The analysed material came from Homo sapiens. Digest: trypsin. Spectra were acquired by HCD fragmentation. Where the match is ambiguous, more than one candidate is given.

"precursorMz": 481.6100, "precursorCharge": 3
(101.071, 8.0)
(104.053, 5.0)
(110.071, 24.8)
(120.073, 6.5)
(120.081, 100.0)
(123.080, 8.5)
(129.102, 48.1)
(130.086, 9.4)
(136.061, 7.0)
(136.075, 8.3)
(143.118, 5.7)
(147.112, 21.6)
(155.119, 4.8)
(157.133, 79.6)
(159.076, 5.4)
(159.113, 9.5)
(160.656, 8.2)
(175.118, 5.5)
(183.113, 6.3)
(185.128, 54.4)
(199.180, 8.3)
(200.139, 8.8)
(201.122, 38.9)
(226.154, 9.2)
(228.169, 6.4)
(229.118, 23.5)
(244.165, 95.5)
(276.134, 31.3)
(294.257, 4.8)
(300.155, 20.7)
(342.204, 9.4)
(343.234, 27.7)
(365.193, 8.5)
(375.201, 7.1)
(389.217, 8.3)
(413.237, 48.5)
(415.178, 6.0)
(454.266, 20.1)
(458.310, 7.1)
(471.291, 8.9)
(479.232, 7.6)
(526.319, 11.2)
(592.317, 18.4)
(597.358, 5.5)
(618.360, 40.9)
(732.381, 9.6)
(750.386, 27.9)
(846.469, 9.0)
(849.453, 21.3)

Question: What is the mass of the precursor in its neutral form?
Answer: The expression (m/z − 1.00728) × 3 evaluates to 1441.808 Da.

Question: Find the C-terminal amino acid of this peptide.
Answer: Lysine (K)

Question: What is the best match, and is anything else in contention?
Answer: ALLDIADLFQVPK
Posterior probability: 0.90

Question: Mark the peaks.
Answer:
immonium Q 101.07
immonium F 120.08
y1-H2O 129.10
y1-NH3 130.09
y1 147.11
a2 157.13
b2 185.13
internal-LD-CO 201.12
y2-H2O 226.15
internal-LD 229.12
y2 244.17
internal-FQ 276.13
internal-DIA 300.16
internal-LLD 342.20
y3 343.23
internal-FQV 375.20
internal-LFQ 389.22
b4 413.24
internal-DIAD 415.18
y4-NH3 454.27
y4 471.29
b5 526.32
b6 597.36
y5 618.36
y7 846.47

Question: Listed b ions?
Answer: b2, b4, b5 and b6.

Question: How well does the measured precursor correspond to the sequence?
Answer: The m/z calculates to 481.6133, so the error is -6.8 ppm.

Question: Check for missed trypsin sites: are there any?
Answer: No, none.

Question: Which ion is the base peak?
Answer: m/z 120.081 is immonium F: the immonium ion of phenylalanine.